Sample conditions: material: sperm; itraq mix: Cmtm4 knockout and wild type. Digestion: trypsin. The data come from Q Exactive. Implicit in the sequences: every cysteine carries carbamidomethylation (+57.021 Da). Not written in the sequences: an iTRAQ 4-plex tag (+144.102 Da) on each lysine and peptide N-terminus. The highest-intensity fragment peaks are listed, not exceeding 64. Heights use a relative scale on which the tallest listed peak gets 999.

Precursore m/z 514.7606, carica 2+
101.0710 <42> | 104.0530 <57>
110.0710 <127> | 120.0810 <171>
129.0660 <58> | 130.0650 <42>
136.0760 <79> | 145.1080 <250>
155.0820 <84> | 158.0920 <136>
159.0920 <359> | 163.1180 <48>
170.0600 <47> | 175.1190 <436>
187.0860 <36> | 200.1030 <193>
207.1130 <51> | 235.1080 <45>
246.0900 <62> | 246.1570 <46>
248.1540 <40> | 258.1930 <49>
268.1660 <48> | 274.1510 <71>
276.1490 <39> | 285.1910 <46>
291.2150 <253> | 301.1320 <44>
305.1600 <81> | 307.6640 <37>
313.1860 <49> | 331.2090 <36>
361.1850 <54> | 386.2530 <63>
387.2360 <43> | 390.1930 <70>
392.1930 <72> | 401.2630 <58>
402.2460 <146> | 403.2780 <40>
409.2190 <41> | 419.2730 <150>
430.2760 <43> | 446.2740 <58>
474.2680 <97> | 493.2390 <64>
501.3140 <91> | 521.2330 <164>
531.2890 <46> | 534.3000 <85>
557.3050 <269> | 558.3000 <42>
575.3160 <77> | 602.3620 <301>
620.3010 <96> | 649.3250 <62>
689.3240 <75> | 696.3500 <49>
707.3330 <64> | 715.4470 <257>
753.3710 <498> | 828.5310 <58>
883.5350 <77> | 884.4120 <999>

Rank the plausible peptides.
MGGMVSFR - 99%

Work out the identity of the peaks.
y7 (753.3710), y1 (175.1190), cleaved tag (145.1080), imm(F) (120.0810), b4 (521.2330), y1-NH3 (158.0920), b5 (620.3010), y2-NH3 (305.1600), b6-H2O (689.3240), y3-NH3 (392.1930), b3 (390.1930), a4 (493.2390), b6 (707.3330), int(GGM) (246.0900), imm(M) (104.0530), y6 (696.3500), y3 (409.2190), a1 (248.1540), b1 (276.1490)

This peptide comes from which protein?
Acetyl-CoA carboxylase 1 (Acaca, Q5SWU9), residues 1232 to 1239.